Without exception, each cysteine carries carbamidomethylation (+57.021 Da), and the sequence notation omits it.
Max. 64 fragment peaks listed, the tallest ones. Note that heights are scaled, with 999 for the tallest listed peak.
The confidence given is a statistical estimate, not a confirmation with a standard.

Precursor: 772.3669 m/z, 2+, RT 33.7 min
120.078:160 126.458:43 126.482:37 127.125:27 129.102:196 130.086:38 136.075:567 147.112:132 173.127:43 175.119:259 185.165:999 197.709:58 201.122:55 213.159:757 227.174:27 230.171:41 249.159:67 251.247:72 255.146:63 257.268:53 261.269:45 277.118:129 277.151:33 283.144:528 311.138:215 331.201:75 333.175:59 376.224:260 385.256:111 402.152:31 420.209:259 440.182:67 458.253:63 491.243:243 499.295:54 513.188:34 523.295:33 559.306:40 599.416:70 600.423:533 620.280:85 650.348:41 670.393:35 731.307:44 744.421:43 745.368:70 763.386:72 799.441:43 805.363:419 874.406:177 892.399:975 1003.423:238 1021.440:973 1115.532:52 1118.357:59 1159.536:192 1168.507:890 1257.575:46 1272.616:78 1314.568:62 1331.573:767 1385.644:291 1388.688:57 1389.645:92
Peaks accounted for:
y1 +K	147.112
y3 +GE	333.175
y4 +S	420.209
y5 +A	491.243
y6 +E	620.280
y8 +GQ	805.363
y9 +S	892.399
y10 +E	1021.440
y11 +F	1168.507
y12 +Y	1331.573
b2 +VI	213.159
b3 +Y	376.224
b4 +F	523.295
y1-H2O	129.102
y1-NH3	130.086
y10-H2O	1003.423
a2	185.165
internal-FE	277.118
internal-YF-CO	283.144
internal-YF	311.138
internal-YFE	440.182
immonium F	120.078
immonium Y	136.075
Candidate: VIYFESGQEASGEK (secure, 99%)
Chemical formula: C68H102N16O25
Theoretical neutral mass: 1542.7202 Da
Species: Sordaria macrospora
Measured neutral mass: 1542.719 Da
Order taken from the database: V1-I2, G7-Q8, G12-E13

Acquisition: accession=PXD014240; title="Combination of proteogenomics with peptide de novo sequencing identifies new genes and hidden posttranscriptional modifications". Derived from Sordaria macrospora. Recorded for this sample: strain: R19027 (wild type); genotype: wild type; genome: PRJNA391581; material: mycelium; time: 7 days; medium: BMM liquid medium; method: trypsin digestion, pH 8. The digesting enzyme was trypsin.